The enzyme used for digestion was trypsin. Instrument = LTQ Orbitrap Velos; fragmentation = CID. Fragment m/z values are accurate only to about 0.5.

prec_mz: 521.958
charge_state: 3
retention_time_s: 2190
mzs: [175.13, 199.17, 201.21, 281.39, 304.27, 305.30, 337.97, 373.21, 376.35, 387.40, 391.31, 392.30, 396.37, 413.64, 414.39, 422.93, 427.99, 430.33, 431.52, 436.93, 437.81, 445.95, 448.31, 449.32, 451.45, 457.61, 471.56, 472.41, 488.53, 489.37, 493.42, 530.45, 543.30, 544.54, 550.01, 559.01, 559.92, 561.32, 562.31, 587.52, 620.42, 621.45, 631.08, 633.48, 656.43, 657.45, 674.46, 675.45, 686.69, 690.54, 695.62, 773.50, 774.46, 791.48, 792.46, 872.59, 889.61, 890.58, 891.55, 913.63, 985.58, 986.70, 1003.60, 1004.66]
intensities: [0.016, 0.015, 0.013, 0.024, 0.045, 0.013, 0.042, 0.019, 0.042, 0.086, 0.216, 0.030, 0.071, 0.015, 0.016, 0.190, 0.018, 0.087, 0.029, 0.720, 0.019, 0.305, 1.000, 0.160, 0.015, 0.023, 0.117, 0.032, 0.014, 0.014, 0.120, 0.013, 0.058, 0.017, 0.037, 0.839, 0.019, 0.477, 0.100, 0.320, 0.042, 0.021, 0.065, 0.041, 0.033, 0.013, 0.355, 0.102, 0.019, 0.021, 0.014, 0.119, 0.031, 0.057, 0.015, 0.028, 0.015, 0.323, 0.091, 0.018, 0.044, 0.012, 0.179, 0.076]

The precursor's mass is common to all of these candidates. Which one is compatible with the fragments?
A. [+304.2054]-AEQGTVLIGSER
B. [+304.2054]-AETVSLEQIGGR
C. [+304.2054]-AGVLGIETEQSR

(A)

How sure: 0.99
Fragment matches: 281.39: y(5)²⁺, 304.27: y(2), 337.97: y(6)²⁺, 376.35: b(1), 387.40: y(7)²⁺, 391.31: y(3), 392.30: y(3) M+1, 430.33: y(4)-H2O, 431.52: y(4)-H2O M+1, 436.93: b(6)-H2O²⁺, 445.95: b(6)²⁺, 448.31: y(4), 449.32: y(4) M+1, 493.42: b(7)-H2O²⁺, 543.30: y(5)-H2O, 550.01: b(8)-H2O²⁺, 559.01: b(8)²⁺, 561.32: y(5), 562.31: y(5) M+1, 587.52: b(9)²⁺, 631.08: b(10)²⁺, 633.48: b(3), 656.43: y(6)-H2O, 657.45: y(6)-H2O M+1, 674.46: y(6), 675.45: y(6) M+1, 690.54: b(4), 773.50: y(7) or b(5)-H2O, 791.48: b(5), 792.46: b(5) M+1, 872.59: b(6)-H2O, 890.58: b(6), 891.55: b(6) M+1, 985.58: b(7)-H2O, 986.70: b(7)-H2O M+1, 1003.60: b(7), 1004.66: b(7) M+1